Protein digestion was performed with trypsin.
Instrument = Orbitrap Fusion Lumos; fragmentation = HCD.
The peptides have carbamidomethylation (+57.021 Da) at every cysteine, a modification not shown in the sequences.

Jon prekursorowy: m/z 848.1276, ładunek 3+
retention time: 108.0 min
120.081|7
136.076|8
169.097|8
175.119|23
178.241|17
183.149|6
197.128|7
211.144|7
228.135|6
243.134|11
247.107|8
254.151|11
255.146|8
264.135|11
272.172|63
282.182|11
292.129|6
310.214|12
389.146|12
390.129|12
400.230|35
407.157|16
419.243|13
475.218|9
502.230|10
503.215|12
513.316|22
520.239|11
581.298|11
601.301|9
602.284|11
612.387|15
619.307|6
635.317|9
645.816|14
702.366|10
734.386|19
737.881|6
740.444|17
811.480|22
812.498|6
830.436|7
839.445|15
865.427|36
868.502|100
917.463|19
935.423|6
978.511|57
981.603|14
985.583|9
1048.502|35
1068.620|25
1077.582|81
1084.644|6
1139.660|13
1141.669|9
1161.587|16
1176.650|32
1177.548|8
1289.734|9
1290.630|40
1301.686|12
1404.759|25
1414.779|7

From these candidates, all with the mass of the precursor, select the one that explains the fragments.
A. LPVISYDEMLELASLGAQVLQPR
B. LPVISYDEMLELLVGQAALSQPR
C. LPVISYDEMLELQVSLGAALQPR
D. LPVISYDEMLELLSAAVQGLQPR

The answer is A. Number of matched b and y ions: 16 for A, 10 for B, 11 for C and 12 for D.

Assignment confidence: 99%
Fragment assignments: 136.076 imm. Y, 175.119 y1, 183.149 a2, 197.128 int. PV, 211.144 b2, 228.135 int. QV, 243.134 int. LE, 255.146 y2-NH3, 272.172 y2, 310.214 b3, 400.230 y3, 503.215 int. EMLE, 513.316 y4, 612.387 y5, 740.444 y6, 811.480 y7, 868.502 y8, 917.463 b8, 1048.502 b9, 1068.620 y10, 1139.660 y11, 1161.587 b10, 1290.630 b11